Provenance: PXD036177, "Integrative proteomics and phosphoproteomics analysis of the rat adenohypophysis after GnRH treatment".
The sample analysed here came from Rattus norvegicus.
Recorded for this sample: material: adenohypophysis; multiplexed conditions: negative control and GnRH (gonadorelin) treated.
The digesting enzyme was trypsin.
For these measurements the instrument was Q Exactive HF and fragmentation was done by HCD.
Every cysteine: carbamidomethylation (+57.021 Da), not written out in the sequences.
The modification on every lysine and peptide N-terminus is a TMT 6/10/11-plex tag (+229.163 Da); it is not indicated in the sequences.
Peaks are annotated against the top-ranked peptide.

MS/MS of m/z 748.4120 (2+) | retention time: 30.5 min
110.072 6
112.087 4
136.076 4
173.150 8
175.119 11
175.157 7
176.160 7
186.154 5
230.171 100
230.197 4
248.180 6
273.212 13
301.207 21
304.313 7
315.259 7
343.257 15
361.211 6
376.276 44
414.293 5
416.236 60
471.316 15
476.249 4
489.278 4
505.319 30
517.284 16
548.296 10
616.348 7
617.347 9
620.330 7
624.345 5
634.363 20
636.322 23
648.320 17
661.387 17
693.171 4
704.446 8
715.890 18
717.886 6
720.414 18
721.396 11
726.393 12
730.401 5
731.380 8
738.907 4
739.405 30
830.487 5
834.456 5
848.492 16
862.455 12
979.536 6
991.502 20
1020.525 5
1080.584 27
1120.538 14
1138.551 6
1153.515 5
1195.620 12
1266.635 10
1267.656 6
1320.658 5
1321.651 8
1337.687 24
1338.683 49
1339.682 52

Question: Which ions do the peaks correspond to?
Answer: cleaved tag 230.17, a1 273.21, b1 301.21, y1 376.28, b2 416.24, y2 505.32, b3 517.28, y3-H2O 616.35, a4 620.33, y3 634.36, b4 648.32, prec-H2O²⁺ 739.41, y5-H2O 830.49, a6 834.46, y5 848.49, b6 862.46, y6 979.54, b7 991.50, y7 1080.58, b8 1120.54, y8 1195.62

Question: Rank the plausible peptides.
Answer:
1. ADTMTLEEK, very high

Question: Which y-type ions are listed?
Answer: y1, y2, y3, y5, y6, y7 and y8.

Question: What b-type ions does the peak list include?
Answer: b1, b2, b3, b4, b6, b7 and b8.

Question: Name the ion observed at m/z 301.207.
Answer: mz=301.207; ion=b1; description=the first residue (A), charge 1+